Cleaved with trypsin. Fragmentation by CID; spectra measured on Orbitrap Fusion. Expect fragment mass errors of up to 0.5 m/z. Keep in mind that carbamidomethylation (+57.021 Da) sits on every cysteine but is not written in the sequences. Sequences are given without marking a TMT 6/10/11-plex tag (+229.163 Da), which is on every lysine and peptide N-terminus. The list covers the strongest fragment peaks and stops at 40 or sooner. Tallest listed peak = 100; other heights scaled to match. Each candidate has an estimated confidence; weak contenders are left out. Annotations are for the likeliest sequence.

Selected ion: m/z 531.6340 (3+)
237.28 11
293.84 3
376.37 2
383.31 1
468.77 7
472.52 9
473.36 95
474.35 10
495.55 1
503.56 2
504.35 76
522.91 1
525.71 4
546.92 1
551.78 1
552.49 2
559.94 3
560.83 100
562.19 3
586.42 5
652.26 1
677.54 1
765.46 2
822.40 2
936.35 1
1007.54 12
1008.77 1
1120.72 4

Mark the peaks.
y1 376.37, y2 473.36, y2^2 237.28, y3 586.42, y3^2 293.84, b4 765.46, b5 822.40, b6^2 468.77, b7 1007.54, b7^2 504.35, b8 1120.72, b8^2 560.83, p-H2O^3 525.71, y2 isotope 474.35

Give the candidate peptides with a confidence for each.
* CDFLGNALPK (confidence 99%)

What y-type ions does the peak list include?
y1, y2 and y3.

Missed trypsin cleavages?
No missed sites.

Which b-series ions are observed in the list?
b4, b5, b6, b7 and b8.

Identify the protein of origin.
dihydropyrimidine dehydrogenase (NADP(+)) (PAPYR_7651, A0ABQ8UI72), residues 372 to 381.